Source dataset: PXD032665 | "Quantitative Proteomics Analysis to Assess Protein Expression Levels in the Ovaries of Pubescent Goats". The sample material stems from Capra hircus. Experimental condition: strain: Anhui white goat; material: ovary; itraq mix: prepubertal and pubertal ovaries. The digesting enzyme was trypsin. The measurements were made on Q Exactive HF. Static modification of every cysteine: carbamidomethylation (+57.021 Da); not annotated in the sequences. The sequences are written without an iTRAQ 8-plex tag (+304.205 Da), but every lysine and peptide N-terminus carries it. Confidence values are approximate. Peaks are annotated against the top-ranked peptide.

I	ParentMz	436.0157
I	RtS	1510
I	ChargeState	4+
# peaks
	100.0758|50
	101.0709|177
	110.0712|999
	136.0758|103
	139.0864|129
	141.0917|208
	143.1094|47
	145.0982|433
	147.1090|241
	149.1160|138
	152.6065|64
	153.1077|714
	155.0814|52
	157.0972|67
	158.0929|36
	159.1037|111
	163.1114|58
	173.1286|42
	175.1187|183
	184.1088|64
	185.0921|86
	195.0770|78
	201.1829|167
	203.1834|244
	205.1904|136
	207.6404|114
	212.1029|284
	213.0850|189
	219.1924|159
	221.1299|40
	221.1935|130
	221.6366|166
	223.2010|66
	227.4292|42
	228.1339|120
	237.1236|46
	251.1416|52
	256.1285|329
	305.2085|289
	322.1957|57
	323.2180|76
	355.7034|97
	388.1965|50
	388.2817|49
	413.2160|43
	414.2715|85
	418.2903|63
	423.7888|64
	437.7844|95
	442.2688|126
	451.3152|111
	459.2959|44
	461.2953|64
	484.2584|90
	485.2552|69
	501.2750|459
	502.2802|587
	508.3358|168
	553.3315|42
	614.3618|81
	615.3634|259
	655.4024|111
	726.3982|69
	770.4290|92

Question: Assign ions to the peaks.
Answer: {"110.0712": "Imm-H", "305.2085": "cleaved tag", "508.3358": "y2", "221.6366": "b1^2", "442.2688": "b1", "451.3152": "y1", "655.4024": "y3", "437.7844": "b2^2", "770.4290": "y4", "414.2715": "a1"}

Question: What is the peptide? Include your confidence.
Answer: HKPDFGK (prob. 99%)

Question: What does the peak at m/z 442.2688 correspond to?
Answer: Peak at m/z 442.2688, assigned b1: the first residue (H), charge 1+.